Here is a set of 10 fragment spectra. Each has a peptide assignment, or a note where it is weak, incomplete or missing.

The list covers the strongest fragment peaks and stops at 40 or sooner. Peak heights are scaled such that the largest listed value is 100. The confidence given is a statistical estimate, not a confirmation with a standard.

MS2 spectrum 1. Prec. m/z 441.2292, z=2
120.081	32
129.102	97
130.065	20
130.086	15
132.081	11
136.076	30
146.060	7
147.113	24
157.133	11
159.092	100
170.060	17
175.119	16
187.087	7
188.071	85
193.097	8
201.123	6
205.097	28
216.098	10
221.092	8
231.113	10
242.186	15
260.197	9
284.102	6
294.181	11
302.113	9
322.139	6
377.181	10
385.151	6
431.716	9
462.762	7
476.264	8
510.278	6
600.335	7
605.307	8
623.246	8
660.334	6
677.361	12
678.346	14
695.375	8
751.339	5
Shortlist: none found

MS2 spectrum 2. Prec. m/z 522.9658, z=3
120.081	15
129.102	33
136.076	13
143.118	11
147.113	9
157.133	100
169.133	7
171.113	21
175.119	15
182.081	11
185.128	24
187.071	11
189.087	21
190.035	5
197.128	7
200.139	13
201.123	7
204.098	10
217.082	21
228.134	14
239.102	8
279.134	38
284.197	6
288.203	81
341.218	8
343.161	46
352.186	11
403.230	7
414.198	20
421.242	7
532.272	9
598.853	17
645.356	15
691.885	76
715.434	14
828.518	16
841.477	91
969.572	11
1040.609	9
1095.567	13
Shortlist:
  ALGEK(fo)AKPVLEDLR: 90%
Peak assignments:
143.118: int LG-28
157.133: a2
169.133: int PV-28
171.113: int LG
175.119: y1
185.128: b2
187.071: int GE
197.128: int PV
200.139: int AK
228.134: int K(fo)A
288.203: y2
343.161: int GEK(fo)
403.230: y3
414.198: int GEK(fo)A
421.242: y7^2
532.272: y4
598.853: y10^2
645.356: y5
691.885: y12^2
841.477: y7
969.572: y8
1040.609: y9

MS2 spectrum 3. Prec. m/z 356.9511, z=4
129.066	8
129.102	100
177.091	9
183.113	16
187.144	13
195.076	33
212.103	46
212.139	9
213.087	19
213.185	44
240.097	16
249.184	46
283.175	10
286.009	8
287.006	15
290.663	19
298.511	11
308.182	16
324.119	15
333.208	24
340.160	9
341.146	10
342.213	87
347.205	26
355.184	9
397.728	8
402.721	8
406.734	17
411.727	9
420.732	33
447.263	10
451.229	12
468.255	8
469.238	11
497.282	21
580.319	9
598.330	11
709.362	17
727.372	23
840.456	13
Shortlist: unknown

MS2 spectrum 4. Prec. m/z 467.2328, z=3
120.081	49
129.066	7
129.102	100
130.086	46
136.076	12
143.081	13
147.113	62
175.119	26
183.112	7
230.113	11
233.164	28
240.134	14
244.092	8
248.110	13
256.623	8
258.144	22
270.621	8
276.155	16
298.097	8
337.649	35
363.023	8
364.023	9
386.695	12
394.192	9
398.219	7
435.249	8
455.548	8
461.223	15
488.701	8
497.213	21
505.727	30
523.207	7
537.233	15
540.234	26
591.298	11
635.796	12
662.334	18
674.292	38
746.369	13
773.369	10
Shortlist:
  EFQESFKNIEK picked at isotope +1: 45%
  EFQESFKN(deam)IEK: 5%
Either deamidation, or the instrument picked a heavier isotope.
Peak assignments (first sequence):
120.081: imm F
129.102: y1-18
130.086: y1-17
147.113: y1
258.144: y2-18
276.155: y2
461.223: precursor-17^3
497.213: b8-17^2
505.727: b8^2

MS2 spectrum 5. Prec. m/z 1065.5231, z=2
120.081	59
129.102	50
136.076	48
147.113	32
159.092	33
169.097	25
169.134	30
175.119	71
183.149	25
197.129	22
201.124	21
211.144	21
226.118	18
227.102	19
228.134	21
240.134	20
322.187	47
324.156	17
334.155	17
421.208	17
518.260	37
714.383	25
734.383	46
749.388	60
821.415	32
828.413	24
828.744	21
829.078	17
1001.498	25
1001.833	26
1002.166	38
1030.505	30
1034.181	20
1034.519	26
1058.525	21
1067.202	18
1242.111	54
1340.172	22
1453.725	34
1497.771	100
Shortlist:
  WFNGQPIH(ox)AELSPVTDFR: 30%
  WFNGQP(ox)IHAELSPVTDFR: 5%
Localization is not certain.
Peak assignments (first sequence):
120.081: imm F
159.092: imm W
175.119: y1
322.187: y2
334.155: b2
734.383: y6
749.388: y13^2
821.415: y7
1497.771: y13

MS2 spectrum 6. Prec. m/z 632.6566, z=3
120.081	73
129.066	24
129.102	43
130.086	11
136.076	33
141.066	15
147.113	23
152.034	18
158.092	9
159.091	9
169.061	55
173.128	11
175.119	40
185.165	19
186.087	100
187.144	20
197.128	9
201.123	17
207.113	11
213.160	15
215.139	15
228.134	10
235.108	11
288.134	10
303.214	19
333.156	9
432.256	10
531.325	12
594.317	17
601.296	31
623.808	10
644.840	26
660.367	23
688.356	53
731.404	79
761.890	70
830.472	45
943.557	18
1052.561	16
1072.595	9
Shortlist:
  IDPAYFDENWLNRIK picked at isotope +2: 85%
Peak assignments:
120.081: imm F
129.102: y1-18
130.086: y1-17
136.076: imm Y
147.113: y1
159.091: imm W
201.123: a2
594.317: y9^2
943.557: y7
1072.595: y8

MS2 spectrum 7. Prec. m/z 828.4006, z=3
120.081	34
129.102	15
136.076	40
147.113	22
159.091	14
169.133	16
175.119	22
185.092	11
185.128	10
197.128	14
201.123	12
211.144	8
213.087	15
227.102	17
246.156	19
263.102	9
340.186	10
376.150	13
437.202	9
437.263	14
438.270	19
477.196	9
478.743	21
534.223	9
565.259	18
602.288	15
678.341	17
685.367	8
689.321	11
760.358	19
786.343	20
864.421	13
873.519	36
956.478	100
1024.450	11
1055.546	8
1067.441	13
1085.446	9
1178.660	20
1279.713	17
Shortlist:
  FNEEH(ox)IPDSPFVVPVASPSGDAR: 35%
Peak assignments:
120.081: imm F
169.133: int VP-28
175.119: y1
185.092: int SP
197.128: int VP
211.144: int IP
213.087: int PD
246.156: y2
478.743: y10^2
534.223: b9-18^2
602.288: y6
689.321: y7
760.358: y8
786.343: b6
956.478: y10
1055.546: y11
1067.441: b9-18
1085.446: b9

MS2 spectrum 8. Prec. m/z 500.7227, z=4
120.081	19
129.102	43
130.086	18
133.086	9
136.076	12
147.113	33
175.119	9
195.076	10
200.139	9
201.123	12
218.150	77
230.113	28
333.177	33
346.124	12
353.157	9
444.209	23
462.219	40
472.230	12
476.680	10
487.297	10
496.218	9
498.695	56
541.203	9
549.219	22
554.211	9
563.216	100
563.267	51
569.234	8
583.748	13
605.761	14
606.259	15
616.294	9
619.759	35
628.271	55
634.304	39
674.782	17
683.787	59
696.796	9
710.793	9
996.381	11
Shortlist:
  TQLEELEDELQATEDAK with a potassium ion in place of a proton (+37.956 Da) (unlocalised): 90%
Peak assignments:
129.102: y1-18
130.086: y1-17
147.113: y1
200.139: y2-18
201.123: y2-17
218.150: y2
230.113: b2
333.177: y3
346.124: int TED
444.209: y4-18
462.219: y4
496.218: precursor-18^4
563.267: y5
616.294: y6-18
634.304: y6

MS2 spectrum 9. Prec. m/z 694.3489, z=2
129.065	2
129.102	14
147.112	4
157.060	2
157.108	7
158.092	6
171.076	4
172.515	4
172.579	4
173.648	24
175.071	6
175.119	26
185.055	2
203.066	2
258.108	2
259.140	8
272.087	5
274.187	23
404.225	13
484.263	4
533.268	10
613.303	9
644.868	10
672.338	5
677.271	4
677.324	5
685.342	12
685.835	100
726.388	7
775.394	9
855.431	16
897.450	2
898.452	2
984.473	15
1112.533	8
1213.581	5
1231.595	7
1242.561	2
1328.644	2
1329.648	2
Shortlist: no confident match

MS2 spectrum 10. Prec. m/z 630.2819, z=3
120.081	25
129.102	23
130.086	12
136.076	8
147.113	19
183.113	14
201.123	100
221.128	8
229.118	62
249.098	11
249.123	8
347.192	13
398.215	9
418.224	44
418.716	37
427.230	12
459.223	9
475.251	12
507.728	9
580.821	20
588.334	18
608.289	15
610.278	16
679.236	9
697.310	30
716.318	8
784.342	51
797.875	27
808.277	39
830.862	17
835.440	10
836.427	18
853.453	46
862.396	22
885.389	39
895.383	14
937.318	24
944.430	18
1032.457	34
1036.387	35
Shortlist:
  YEVTSGGGGTSRM(ox)YYSR picked at isotope +2: 50%
Peak assignments:
136.076: imm Y
797.875: y15^2
862.396: y16^2

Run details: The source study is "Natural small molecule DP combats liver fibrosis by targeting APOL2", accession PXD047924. Organism(s): Homo sapiens. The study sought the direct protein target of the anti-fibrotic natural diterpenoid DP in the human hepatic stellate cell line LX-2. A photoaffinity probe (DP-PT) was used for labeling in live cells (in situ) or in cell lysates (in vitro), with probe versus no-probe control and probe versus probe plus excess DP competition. The sample: strain: LX-2; material: hepatic stellate cell lysate (in vitro labeling); comparison: 10 µM DP-PT probe versus 10 µM DP-PT probe plus 50 µM DP. Protein digestion was performed with trypsin. Precursors were fragmented using HCD; instrument: Q Exactive.